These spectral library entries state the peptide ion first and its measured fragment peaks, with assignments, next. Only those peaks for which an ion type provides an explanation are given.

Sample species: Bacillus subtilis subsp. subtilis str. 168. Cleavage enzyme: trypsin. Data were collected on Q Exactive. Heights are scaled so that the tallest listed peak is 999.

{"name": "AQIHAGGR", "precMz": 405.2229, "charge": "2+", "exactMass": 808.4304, "ions": [[110.072,402,"H immonium"],[112.087,14,"R-NH3 immonium"],[158.093,46,"y1-NH3+"],[172.108,65,"a2+"],[175.119,101,"y1+"],[181.109,30,"internal-HA-CO"],[183.077,354,"b2-NH3+"],[200.103,999,"b2+"],[209.104,121,"internal-HA"],[215.114,31,"y2-NH3+"],[223.156,53,"internal-IH-CO"],[232.141,20,"y2+"],[249.133,612,"y5++"],[251.151,124,"internal-IH"],[272.135,19,"y3-NH3+"],[289.162,295,"y3+"],[313.188,35,"b3+"],[322.188,33,"internal-IHA"],[343.171,45,"y4-NH3+"],[369.702,16,"y7++"],[379.207,12,"internal-QIH"],[422.254,35,"a4+"],[450.247,38,"b4+"],[480.232,58,"y5-NH3+"],[497.258,896,"y5+"],[593.318,18,"y6-NH3+"],[610.343,796,"y6+"],[809.444,466,"precursor+"]]}
Confidence: firm, 99%

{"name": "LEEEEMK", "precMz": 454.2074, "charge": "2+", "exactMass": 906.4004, "ions": [[102.056,55,"E immonium"],[104.053,842,"M immonium"],[129.103,999,"y1-H2O+"],[130.087,33,"y1-NH3+"],[147.113,96,"y1+"],[215.139,414,"a2+"],[243.134,161,"b2+"],[278.154,150,"y2+"],[388.133,61,"internal-EEE"],[407.199,62,"y3+"],[536.241,63,"y4+"],[665.284,295,"y5+"],[776.314,68,"y6-H2O+"],[794.323,275,"y6+"]]}
Confidence: firm, 99%

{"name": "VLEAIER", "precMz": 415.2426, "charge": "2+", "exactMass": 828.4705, "ions": [[102.056,31,"E immonium"],[112.088,14,"R-NH3 immonium"],[158.093,31,"y1-NH3+"],[175.119,294,"y1+"],[185.165,847,"a2+"],[201.087,31,"internal-EA"],[213.160,227,"b2+"],[215.140,83,"internal-LE-CO"],[243.135,98,"internal-LE"],[287.135,71,"y2-NH3+"],[296.160,17,"internal-LEA-H2O"],[304.161,68,"y2+"],[314.174,41,"internal-LEA"],[342.202,21,"b3+"],[400.217,22,"y3-NH3+"],[417.246,80,"y3+"],[488.284,401,"y4+"],[599.313,129,"y5-H2O+"],[617.326,999,"y5+"],[730.411,286,"y6+"]]}
Confidence: firm, 99%